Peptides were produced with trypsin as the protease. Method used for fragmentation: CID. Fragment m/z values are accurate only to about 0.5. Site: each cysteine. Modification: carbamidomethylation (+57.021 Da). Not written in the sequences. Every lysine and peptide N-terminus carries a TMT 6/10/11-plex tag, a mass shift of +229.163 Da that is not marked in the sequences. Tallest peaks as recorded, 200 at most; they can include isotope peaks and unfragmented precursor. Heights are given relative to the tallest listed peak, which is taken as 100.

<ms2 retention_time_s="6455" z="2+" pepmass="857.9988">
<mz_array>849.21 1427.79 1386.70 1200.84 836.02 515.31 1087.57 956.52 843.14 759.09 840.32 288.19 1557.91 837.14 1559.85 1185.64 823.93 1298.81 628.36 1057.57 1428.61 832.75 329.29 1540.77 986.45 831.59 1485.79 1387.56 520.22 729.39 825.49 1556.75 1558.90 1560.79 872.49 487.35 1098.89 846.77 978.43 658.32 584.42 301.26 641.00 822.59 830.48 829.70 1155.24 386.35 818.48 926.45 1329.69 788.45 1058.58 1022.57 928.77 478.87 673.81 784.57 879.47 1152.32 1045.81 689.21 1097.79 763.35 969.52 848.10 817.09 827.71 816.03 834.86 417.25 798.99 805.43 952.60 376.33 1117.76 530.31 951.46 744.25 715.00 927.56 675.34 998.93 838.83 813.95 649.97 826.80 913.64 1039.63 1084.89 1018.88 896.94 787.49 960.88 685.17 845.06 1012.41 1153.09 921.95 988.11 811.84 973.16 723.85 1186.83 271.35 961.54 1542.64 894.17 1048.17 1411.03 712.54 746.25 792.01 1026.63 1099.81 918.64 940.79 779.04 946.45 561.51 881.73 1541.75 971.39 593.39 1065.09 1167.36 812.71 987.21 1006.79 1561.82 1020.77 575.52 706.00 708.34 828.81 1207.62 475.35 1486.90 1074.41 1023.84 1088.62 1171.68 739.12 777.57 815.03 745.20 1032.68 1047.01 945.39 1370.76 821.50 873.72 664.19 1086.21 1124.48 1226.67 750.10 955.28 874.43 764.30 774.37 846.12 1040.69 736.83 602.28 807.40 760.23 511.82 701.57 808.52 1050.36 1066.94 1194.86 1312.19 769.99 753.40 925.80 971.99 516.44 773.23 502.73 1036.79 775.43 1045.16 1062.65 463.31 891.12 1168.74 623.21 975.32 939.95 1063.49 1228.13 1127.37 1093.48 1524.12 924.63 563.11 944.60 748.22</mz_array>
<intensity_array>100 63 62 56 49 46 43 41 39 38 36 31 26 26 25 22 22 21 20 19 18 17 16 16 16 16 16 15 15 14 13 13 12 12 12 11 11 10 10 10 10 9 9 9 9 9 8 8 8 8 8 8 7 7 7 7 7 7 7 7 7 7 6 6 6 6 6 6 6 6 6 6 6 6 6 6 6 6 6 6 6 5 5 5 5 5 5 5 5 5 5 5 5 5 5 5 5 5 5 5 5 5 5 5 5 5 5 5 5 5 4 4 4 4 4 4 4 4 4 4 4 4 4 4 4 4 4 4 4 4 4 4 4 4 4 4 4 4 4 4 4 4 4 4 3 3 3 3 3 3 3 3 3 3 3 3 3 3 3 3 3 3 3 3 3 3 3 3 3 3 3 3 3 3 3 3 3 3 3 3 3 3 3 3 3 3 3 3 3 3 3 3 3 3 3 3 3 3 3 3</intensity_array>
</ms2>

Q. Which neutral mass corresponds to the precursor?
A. With 1.00728 as the proton mass, (m/z − 1.00728) × 2 = 1713.983 Da.

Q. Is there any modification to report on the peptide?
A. No, nothing to report.

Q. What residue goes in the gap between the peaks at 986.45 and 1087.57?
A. The gap equals 101.12 and corresponds to threonine (T), which has a residue mass of 101.05.

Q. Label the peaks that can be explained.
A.
288.19	y(2)
301.26	a(1)
329.29	b(1)
386.35	b(2)
417.25	y(3)
487.35	a(3)
515.31	b(3)
516.44	b(3)+i
530.31	y(4)
628.36	b(4)
658.32	y(5)
729.39	b(5)
825.49	b(6)-H2O
849.21	precursor-H2O(2+)
872.49	y(7)
956.52	b(7)
969.52	y(8)-NH3
986.45	y(8)
1057.57	b(8)
1058.58	b(8)+i
1087.57	y(9)
1088.62	y(9)+i
1185.64	b(9)
1186.83	b(9)+i
1200.84	y(10)
1298.81	b(10)
1329.69	y(11)
1386.70	y(12)
1387.56	y(12)+i
1427.79	b(11)
1428.61	b(11)+i
1540.77	b(12)
1541.75	b(12)+i

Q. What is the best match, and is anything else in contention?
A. VGELTNLTQIELR
P(correct): 99%